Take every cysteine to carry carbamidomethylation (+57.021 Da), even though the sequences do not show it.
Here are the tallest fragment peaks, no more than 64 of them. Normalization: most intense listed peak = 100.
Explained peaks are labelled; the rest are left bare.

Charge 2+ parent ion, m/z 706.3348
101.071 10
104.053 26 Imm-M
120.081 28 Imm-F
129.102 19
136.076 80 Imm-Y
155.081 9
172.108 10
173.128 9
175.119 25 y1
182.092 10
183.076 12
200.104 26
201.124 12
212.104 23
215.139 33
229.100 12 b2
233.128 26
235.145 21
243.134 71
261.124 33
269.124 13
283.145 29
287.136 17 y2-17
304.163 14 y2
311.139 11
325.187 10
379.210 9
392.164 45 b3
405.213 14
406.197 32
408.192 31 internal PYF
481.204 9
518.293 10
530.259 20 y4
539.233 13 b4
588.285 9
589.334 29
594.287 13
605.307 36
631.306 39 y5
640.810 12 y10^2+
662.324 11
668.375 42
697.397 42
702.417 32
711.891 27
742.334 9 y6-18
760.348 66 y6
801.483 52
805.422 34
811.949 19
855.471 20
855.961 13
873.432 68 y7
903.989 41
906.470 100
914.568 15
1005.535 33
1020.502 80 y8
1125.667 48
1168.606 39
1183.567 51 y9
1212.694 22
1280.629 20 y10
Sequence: MPYFIETPEER [0.99]
Modified residues: none; Formula: C64H94N14O20S; Theoretical neutral mass: 1410.6490 Da; Precursor mass error: +4.3 ppm; Share of listed intensity explained: 37%; Bond coverage: 9 of 10; Source protein: DNA-directed RNA polymerase III subunit RPC7 (POLR3G, O15318); Protein positions: 71-81; Observed mass: 1410.655 Da

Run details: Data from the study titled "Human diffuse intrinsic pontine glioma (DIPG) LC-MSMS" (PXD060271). Organism(s): Homo sapiens. Digested with trypsin. Mass spectrometer: Q Exactive HF. Fragmentation method: HCD.